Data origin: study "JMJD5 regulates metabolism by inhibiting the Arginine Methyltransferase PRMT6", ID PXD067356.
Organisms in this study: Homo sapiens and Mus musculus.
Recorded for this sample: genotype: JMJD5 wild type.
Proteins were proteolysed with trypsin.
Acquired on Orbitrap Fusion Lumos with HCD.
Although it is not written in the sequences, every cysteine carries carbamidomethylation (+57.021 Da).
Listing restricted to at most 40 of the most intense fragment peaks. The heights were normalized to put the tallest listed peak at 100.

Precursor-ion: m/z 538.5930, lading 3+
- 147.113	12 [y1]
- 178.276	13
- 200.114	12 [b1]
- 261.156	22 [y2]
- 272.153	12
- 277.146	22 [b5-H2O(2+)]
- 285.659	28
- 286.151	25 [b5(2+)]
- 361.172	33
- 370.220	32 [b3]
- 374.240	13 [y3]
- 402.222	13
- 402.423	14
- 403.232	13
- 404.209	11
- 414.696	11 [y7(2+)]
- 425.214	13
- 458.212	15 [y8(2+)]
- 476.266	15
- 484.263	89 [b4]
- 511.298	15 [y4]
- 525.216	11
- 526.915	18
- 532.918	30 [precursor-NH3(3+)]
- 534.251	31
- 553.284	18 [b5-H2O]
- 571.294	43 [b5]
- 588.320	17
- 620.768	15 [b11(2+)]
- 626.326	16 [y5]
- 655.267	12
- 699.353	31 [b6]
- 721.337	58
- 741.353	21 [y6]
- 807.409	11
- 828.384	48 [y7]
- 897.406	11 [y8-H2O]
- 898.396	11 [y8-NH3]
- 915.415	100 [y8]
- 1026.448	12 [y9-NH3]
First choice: [+43.0058]-RGLNSQSSDDHLNK
Confidence in the match: 90%
Formula: C63H104N24O26
Mass error: +1.1 ppm
Explained intensity: 66%
Bonds covered: 12 of 13
Residues the ladder does not order: G2-L3